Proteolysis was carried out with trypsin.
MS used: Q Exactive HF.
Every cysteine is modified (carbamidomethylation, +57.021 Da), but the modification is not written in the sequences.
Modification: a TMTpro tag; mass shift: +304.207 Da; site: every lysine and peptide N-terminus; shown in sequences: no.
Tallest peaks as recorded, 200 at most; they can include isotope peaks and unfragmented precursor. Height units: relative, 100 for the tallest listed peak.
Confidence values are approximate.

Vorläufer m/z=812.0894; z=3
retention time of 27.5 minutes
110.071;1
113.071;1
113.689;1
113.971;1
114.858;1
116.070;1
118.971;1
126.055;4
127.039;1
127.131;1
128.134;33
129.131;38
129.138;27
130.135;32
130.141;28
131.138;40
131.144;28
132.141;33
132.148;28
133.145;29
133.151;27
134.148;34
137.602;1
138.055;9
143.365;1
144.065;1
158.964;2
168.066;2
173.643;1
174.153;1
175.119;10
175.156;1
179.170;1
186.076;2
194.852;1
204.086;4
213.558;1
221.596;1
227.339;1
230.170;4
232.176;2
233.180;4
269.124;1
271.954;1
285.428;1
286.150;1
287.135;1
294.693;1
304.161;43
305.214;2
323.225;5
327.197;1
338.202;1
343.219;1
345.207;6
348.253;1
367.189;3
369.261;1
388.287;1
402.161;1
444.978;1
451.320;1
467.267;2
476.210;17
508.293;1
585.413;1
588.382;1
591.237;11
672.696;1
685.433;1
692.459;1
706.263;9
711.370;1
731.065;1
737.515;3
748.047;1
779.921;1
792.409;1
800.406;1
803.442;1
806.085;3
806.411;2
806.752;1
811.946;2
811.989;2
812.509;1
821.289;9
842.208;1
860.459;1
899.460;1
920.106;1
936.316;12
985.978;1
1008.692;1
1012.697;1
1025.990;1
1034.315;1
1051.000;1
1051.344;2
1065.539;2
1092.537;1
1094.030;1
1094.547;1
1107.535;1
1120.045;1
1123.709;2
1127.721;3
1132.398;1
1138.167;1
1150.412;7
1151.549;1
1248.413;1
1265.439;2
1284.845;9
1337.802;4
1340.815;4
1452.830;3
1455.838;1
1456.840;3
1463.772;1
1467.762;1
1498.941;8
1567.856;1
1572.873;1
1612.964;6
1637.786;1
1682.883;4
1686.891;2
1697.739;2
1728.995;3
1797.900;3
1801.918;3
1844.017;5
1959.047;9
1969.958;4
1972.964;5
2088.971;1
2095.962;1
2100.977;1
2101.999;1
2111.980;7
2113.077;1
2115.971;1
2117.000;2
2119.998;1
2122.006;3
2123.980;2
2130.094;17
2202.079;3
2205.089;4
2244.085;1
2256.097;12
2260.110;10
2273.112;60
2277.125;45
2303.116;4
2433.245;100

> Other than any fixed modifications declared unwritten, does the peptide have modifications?
No reportable modification.

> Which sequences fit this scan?
KKDVDDDDDGDER
Probability correct: 99%

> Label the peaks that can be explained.
m/z 127.13: tag reporter
m/z 128.13: tag reporter
m/z 129.13: tag reporter
m/z 129.14: tag reporter
m/z 130.14: tag reporter
m/z 130.14: tag reporter
m/z 131.14: tag reporter
m/z 131.14: tag reporter
m/z 132.14: tag reporter
m/z 132.15: tag reporter
m/z 133.15: tag reporter
m/z 133.15: tag reporter
m/z 134.15: tag reporter
m/z 175.12: y1
m/z 286.15: y2-H2O
m/z 287.14: y2-NH3
m/z 304.16: y2
m/z 305.21: tag ion
m/z 369.26: b1++
m/z 402.16: y3-NH3
m/z 476.21: y4
m/z 585.41: b2++
m/z 591.24: y5
m/z 692.46: b4++
m/z 706.26: y6
m/z 737.52: b1
m/z 806.09: parent-H2O+++
m/z 821.29: y7
m/z 936.32: y8
m/z 1034.32: y9-NH3
m/z 1051.34: y9
m/z 1132.40: y10-H2O
m/z 1150.41: y10
m/z 1248.41: y11-NH3
m/z 1265.44: y11
m/z 1284.85: b3
m/z 1498.94: b5
m/z 1697.74: y12
m/z 1729.00: b7
m/z 1844.02: b8
m/z 1959.05: b9
m/z 2113.08: b11-H2O

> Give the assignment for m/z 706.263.
m/z 706.263 is y6: the last 6 residues (DDGDER), charge 1+.

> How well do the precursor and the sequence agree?
Theoretical m/z = 812.0886, thus error = +0.9 ppm.

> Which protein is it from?
ATP-binding cassette sub-family F member 1 (Abcf1, Q6MG08), residues 83 to 95.

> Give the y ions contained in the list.
y1, y2, y4, y5, y6, y7, y8, y9, y10, y11 and y12.